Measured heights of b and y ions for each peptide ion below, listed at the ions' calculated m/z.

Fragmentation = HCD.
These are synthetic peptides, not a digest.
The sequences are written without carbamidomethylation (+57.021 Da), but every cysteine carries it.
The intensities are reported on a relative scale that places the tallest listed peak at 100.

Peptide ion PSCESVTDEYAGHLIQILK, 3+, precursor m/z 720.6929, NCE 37
147.113	100	y1
185.092	55	b2
260.197	66	y2
345.123	28	b3
373.281	22	y3
432.787	18	y7++
461.298	10	y8++
474.165	48	b4
496.816	9	y9++
501.340	30	y4
561.197	31	b5
614.424	39	y5
660.266	16	b6
717.286	45	b13++
727.508	33	y6
750.906	7	y13++
773.828	18	b14++
800.441	7	y14++
830.370	7	b15++
843.957	7	y15++
864.567	22	y7
876.340	22	b8
921.588	49	y8
992.625	42	y9
1005.383	14	b9
1155.688	20	y10
1284.731	11	y11
1399.758	18	y12
1500.806	24	y13

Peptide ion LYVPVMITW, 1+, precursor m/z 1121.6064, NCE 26
277.155	14	b2
306.145	9	y2
376.223	9	b3
473.276	10	b4
572.344	10	b5
703.385	39	b6
746.391	100	y6
816.469	38	b7
845.459	13	y7
917.516	46	b8

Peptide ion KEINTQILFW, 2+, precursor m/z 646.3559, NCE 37
205.097	100	y1
258.145	5	b2
293.663	4	b5++
352.166	63	y2
357.693	4	b6++
371.229	14	b3
414.235	1	b7++
465.250	1	y3
485.272	9	b4
586.320	9	b5
714.378	50	b6
827.462	56	b7
940.546	18	b8
1087.615	4	b9

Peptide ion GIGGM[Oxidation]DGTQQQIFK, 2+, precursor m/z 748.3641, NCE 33
147.113	41	y1
171.113	20	b2
228.134	6	b3
285.156	6	b4
294.181	100	y2
407.265	28	y3
432.191	3	b5
535.324	23	y4
547.218	3	b6
606.290	7	y10++
634.801	2	y11++
663.382	26	y5
719.853	2	y13++
791.441	25	y6
833.346	3	b9
892.489	20	y7
949.510	54	y8
961.404	2	b10
1064.537	56	y9
1089.463	3	b11
1202.547	2	b12
1211.573	6	y10
1268.594	4	y11
1325.615	19	y12

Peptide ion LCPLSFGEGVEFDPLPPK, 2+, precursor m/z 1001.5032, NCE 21
147.113	1	y1
244.166	1	y2
274.122	19	b2
341.218	24	y3
371.175	3	b3
484.259	8	b4
551.355	9	y5
571.291	5	b5
666.382	3	y6
716.361	1	y13++
718.359	6	b6
759.877	1	y14++
775.381	2	b7
813.451	3	y7
816.419	1	y15++
864.946	100	y16++
904.423	5	b8
942.493	8	y8
944.961	4	y17++
961.445	1	b9
1041.562	2	y9
1060.513	4	b10
1098.583	8	y10
1189.556	1	b11
1227.626	3	y11
1284.647	12	y12
1336.624	1	b12
1431.715	7	y13
1451.651	2	b13
1518.747	8	y14
1631.832	1	y15
1661.788	5	b15
1728.884	8	y16
1758.841	1	b16

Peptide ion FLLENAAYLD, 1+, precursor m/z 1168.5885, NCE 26
261.160	39	b2
374.244	27	b3
410.192	21	y3
481.229	9	y4
503.286	37	b4
617.329	27	b5
666.309	10	y6
688.366	100	b6
759.404	93	b7
922.467	94	b8
1035.551	34	b9

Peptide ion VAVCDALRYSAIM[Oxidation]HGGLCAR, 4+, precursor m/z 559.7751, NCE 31
171.113	70	b2
175.119	8	y1
246.156	1	y2
270.181	5	b3
385.690	30	y7++
406.187	4	y3
443.234	2	b8++
459.208	15	y8++
503.247	4	y13+++
515.750	5	y9++
519.271	4	y4
535.262	2	b14+++
540.941	2	y14+++
564.620	14	y15+++
576.292	14	y5
602.963	21	y16+++
633.314	45	y6
656.306	87	y17+++
660.342	3	b12++
664.315	2	b18+++
676.316	2	y12++
689.329	100	y18+++
713.008	70	y19+++
770.373	26	y7
846.427	4	y15++
903.941	4	y16++
917.408	4	y8
983.956	7	y17++

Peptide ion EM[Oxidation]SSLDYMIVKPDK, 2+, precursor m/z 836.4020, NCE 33
147.113	13	y1
262.140	14	y2
277.085	42	b2
359.193	100	y3
364.117	6	b3
451.149	3	b4
487.287	62	y4
554.789	4	y9++
586.356	24	y5
698.363	7	y12++
699.440	19	y6
771.881	10	y13++
993.544	26	y8
1108.571	35	y9
1221.655	12	y10
1308.687	9	y11
1395.719	27	y12

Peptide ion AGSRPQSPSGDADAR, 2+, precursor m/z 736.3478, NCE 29
175.119	6	y1
246.156	100	y2
372.199	11	b4
432.220	20	y4
550.752	3	y11++
597.310	1	b6
684.342	2	b7
788.353	4	y8
875.385	2	y9
1040.476	25	b11
1100.497	11	y11
1226.540	78	b13
1297.577	4	b14

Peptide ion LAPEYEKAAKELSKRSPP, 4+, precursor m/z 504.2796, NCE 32
116.071	11	y1
185.128	15	b2
213.123	5	y2
392.737	4	y7++
521.306	5	y9++
535.298	12	y14+++
556.825	4	y10++
572.321	12	b15+++
578.312	12	y15+++
592.343	6	y11++
610.663	100	y16+++
634.342	17	y17+++
656.391	7	y12++
671.383	6	y6
720.912	4	y13++
802.444	21	y14++
866.965	12	y15++
913.510	4	y8

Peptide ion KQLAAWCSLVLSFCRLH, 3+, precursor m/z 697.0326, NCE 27
156.077	100	y1
269.161	14	y2
349.703	5	b6++
366.684	5	y5++
370.245	6	b3
410.200	14	y6++
441.282	5	b4
466.742	12	y7++
473.234	7	b8++
512.319	9	b5
516.276	7	y8++
529.776	10	b9++
579.310	11	b10++
585.293	15	y4
698.398	9	b6
732.361	23	y5
789.389	10	y12++
819.393	71	y6
824.908	7	y13++
858.429	5	b7
860.427	12	y14++
916.969	16	y15++
932.477	58	y7
945.461	18	b8
967.511	11	b16++
980.998	9	y16++
1031.546	21	y8
1058.545	21	b9
1157.614	19	b10
1231.662	5	y10

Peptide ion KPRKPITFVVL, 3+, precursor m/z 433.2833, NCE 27
132.102	29	y1
226.155	1	b2
231.170	6	y2
360.748	1	b6++
382.256	1	b3
411.271	1	b7++
477.307	1	y4
484.806	15	b8++
510.351	1	b4
534.340	100	b9++
583.874	57	b10++
720.488	2	b6
821.536	1	b7
968.604	1	b8
1067.672	1	b9

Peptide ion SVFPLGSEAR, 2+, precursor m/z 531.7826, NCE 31
175.119	12	y1
187.108	35	b2
246.156	8	y2
316.672	2	y6++
334.176	6	b3
365.198	82	y7++
375.199	1	y3
431.229	1	b4
438.732	45	y8++
462.231	4	y4
519.252	39	y5
601.334	1	b6
632.336	29	y6
729.389	100	y7
876.457	21	y8

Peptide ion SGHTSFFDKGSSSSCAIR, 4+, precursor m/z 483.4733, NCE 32
145.061	3	b2
175.119	32	y1
180.124	1	y3++
260.139	13	y4++
282.120	17	b3
288.203	37	y2
303.655	4	y5++
309.138	1	b6++
359.240	100	y3
383.167	13	b4
440.185	2	b8++
470.199	8	b5
504.233	3	b9++
519.271	77	y4
526.761	2	y10++
532.743	3	b10++
576.259	7	b11++
584.275	3	y11++
586.258	1	b17+++
606.303	25	y5
617.268	14	b6
619.775	6	b12++
657.809	2	y12++
663.291	3	b13++
693.335	3	y6
706.807	2	b14++
764.336	11	b7
780.367	1	y7
879.363	15	b8
924.420	3	y9
1007.458	1	b9